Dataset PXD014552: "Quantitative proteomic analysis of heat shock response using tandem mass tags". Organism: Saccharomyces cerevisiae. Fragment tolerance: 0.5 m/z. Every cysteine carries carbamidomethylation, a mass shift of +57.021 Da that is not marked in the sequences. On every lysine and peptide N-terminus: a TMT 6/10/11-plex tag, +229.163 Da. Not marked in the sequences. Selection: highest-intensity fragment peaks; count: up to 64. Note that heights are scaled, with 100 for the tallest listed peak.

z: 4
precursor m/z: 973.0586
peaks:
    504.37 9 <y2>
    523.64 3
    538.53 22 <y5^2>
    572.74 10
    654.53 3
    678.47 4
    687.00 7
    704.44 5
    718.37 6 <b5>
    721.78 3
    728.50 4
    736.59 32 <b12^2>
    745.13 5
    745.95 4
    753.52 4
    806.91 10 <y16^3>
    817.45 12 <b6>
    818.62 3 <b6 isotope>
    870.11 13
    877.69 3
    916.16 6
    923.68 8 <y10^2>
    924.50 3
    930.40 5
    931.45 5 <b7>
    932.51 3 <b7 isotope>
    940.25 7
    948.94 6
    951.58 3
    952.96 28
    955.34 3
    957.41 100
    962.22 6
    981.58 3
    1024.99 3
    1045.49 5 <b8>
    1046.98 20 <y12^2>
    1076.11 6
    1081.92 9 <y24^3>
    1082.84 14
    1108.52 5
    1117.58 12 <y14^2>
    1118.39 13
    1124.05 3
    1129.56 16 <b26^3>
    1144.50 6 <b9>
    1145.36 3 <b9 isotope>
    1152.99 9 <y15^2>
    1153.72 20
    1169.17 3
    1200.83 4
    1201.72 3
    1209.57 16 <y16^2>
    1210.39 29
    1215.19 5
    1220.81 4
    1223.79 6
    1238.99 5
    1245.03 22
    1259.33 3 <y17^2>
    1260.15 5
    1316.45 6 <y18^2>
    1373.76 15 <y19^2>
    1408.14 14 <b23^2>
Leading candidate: GVM[Oxidation]NAVNNVNNVIAAAFVKANLDVKDQK
Reliability: 99%
Next best: n/a
Precursor error: -0.4 ppm; Matched intensity: 39%; Protein's organism: Saccharomyces cerevisiae; Precursor neutral mass: 3888.205 Da